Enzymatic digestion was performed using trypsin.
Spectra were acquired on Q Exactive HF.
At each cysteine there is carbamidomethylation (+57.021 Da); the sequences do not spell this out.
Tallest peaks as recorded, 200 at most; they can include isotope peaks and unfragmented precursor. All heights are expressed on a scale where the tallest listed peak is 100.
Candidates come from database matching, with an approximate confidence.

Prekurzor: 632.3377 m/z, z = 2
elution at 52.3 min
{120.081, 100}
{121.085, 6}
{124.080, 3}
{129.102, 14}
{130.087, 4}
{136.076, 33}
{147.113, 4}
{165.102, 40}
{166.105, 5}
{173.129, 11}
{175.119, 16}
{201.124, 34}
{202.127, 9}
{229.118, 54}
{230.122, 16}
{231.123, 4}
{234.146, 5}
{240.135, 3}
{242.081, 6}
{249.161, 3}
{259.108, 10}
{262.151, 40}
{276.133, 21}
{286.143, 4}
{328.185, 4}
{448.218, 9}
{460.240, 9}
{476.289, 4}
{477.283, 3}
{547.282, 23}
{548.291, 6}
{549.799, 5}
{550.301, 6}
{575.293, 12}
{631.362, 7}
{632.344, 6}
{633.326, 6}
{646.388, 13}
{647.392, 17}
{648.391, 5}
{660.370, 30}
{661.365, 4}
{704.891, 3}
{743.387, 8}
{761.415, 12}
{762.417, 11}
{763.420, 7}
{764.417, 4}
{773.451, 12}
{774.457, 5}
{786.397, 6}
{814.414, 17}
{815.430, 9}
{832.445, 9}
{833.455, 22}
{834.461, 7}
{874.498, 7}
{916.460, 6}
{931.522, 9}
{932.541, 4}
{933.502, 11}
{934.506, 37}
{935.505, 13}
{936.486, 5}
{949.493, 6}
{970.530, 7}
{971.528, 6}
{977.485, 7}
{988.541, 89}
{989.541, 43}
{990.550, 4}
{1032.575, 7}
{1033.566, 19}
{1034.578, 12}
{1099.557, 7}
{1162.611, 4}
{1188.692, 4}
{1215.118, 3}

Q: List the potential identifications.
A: FQGGTILVADSR
Chance of being right: 0.99

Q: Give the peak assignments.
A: 120.081 -> imm. F, 121.085 -> imm. F M+1, 175.119 -> y1, 259.108 -> b2-NH3, 262.151 -> y2, 276.133 -> b2, 448.218 -> y4, 547.282 -> y5, 548.291 -> y5 M+1, 549.799 -> y11-H2O++, 550.301 -> y11-H2O++ M+1, 660.370 -> y6, 773.451 -> y7, 774.457 -> y7 M+1, 874.498 -> y8, 931.522 -> y9, 970.530 -> y10-H2O, 971.528 -> y10-H2O M+1, 988.541 -> y10, 989.541 -> y10 M+1, 990.550 -> y10 M+2

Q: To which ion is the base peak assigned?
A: m/z 120.081 is imm. F: the immonium ion of phenylalanine.

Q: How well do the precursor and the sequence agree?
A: The m/z calculates to 632.3382, so the error is -0.8 ppm.

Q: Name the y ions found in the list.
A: y1, y2, y4, y5, y6, y7, y8, y9 and y10.